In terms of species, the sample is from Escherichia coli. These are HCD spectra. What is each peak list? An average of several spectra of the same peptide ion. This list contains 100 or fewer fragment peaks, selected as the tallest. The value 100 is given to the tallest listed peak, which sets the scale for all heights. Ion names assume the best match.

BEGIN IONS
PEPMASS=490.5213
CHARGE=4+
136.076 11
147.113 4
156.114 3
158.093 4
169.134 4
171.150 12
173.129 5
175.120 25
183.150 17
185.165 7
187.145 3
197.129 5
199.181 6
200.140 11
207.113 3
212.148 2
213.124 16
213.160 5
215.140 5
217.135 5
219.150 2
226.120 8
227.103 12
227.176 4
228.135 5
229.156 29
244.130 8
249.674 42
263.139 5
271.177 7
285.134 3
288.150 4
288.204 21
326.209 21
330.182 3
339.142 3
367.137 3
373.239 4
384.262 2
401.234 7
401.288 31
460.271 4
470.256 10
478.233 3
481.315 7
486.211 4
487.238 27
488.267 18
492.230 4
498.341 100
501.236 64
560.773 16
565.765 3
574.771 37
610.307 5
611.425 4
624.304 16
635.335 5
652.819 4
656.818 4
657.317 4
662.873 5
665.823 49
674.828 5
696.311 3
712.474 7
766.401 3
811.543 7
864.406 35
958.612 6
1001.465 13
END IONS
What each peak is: 498.341 = y4; 501.236 = b9 2+; 665.823 = b12-H2O 2+; 249.674 = y4 2+; 574.771 = b10 2+; 864.406 = b8; 401.288 = y3; 175.120 = y1; 288.204 = y2; 488.267 = b4; 624.304 = b11 2+; 1001.465 = b9; 470.256 = b4-H2O; 811.543 = y7; 481.315 = y4-NH3; 271.177 = y2-NH3; 712.474 = y6; 401.234 = b3; 958.612 = y8; 199.181 = internal-LL-CO; 674.828 = b12 2+; 662.873 = y12 2+; 215.140 = internal-TL; 197.129 = internal-TL-H2O; 635.335 = b5; 492.230 = b9-H2O 2+; 373.239 = a3; 460.271 = a4; 288.150 = b2; 611.425 = y5; 227.176 = internal-LL; 158.093 = y1-NH3; 565.765 = b10-H2O 2+; 367.137 = internal-GGDH; 285.134 = internal-HF; 187.145 = internal-TL-CO; 384.262 = y3-NH3
Candidate: RMLSFGGDHFVTLPLLR (very strong, 99%)
Elemental formula: C90H143N25O22S | Calculated monoisotopic mass: 1958.0560 Da | Intensity explained: 68% | Bonds covered: 13 of 16 | Order not shown by the fragments: R1-M2, G6-D8